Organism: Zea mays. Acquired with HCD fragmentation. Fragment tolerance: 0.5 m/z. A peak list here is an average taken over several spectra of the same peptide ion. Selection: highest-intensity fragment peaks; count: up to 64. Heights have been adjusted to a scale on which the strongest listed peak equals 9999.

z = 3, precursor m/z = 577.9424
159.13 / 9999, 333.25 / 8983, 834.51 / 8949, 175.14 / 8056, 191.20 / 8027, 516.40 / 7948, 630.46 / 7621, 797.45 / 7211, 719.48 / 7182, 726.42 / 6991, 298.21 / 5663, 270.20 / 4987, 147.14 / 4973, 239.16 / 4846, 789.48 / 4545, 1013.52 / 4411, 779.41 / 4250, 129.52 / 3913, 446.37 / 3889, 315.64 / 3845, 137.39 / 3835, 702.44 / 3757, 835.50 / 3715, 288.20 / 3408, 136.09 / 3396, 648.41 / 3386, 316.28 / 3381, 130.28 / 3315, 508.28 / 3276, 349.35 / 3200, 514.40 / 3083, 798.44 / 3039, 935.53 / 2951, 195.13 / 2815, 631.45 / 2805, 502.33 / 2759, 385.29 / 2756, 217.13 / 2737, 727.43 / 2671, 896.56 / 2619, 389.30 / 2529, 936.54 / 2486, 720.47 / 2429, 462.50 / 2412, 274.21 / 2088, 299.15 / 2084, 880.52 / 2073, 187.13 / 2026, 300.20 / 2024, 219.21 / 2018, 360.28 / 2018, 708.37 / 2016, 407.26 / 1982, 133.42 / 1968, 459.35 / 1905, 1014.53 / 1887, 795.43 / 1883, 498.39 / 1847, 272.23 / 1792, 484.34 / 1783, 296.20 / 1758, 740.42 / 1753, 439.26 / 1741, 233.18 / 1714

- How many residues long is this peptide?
  The peptide has 15 residues.

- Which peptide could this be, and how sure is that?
  1. AFTHGPDATDAW(+15.99)LWK, 95%

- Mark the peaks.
  147.14: y1, 333.25: y2, 446.37: y3, 648.41: y4, 719.48: y5, 360.28: y5++, 834.51: y6, 935.53: y7, 219.21: b2, 514.40: b5, 726.42: b7, 797.45: b8, 1013.52: b10, 630.46: y4-H2O, 459.35: y7-H2O++, 439.26: b4-H2O, 708.37: b7-H2O, 880.52: b9-H2O, 498.39: b10-H2O++, 191.20: a2, 159.13: immonium W, 720.47: y5 iso1, 727.43: b7 iso1, 798.44: b8 iso1, 835.50: y6 iso1, 1014.53: b10 iso1

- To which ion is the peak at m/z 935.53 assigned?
  The peak at m/z 935.53 is the ion y7, which here means the last 7 residues (TDAWLWK), charge 1+.